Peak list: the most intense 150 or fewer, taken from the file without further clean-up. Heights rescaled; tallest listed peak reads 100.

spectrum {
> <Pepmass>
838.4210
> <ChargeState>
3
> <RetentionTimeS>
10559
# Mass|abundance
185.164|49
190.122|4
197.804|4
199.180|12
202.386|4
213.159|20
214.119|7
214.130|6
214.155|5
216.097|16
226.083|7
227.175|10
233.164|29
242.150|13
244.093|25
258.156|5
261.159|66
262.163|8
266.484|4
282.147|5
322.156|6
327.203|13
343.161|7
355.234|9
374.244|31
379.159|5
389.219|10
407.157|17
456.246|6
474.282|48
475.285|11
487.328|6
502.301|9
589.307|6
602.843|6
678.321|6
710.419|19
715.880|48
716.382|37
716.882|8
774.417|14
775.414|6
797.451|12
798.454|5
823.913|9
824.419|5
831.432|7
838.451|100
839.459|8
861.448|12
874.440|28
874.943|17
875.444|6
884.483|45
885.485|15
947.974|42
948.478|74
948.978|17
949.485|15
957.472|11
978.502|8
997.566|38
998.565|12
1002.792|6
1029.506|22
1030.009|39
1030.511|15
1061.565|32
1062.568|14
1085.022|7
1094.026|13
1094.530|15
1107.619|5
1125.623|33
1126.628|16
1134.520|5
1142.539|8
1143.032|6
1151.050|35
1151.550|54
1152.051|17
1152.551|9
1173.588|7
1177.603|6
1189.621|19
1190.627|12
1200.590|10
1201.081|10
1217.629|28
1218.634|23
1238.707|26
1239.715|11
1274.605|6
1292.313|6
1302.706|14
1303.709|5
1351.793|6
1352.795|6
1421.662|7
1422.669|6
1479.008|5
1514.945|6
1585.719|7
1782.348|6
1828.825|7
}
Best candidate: IVNEYFTTDGRPAAFIEDWLR
Est. probability: 99%
Formula: C116H169N29O34
Calculated mass: 2512.2387 Da
Share of listed intensity explained: 47%
Bond coverage: 13 of 20
From protein: Uncharacterized protein (CT0959, Q8KDT5)
Protein positions: 52-72
Protein's organism: Chlorobaculum tepidum
Order not shown by the fragments: T8-D9, G10-R11, P12-A14, I16-E17, W19-R21
Assignments: 948.48 is y16 2+ isotope; 1151.55 is y19 2+ isotope; 185.16 is a2; 715.88 is y12 2+; 474.28 is y3; 947.97 is y16 2+; 1030.01 is y17 2+ isotope; 716.38 is y12 2+ isotope; 1151.05 is y19 2+; 1217.63 is y10; 874.44 is y15 2+; 1218.63 is y10 isotope; 1029.51 is y17 2+; 213.16 is b2; 1152.05 is y19 2+ 2nd isotope; 407.16 is internal-NEY; 874.94 is y15 2+ isotope; 948.98 is y16 2+ 2nd isotope; 1094.53 is y18 2+ isotope; 1030.51 is y17 2+ 2nd isotope; 949.49 is y16 2+ 3rd isotope; 1094.03 is y18 2+; 327.20 is b3; 475.29 is y3 isotope; 1200.59 is y20 2+; 823.91 is y14 2+; 1152.55 is y19 2+ 3rd isotope; 1142.54 is y19-NH3 2+; 978.50 is y7; 716.88 is y12 2+ 2nd isotope; 343.16 is internal-VNE; 831.43 is y6; 1085.02 is y18-H2O 2+; 589.31 is y4; 875.44 is y15 2+ 2nd isotope; 1143.03 is y19-NH3 2+ isotope; 456.25 is b4; 824.42 is y14 2+ isotope

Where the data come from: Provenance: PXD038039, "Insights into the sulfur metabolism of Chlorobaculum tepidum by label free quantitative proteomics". Taxonomy: Chlorobaculum tepidum TLS. Recorded for this sample: material: whole cell lysate; time: 20 hours post incubation. The peptides come from proteins digested with trypsin. Acquired with HCD fragmentation.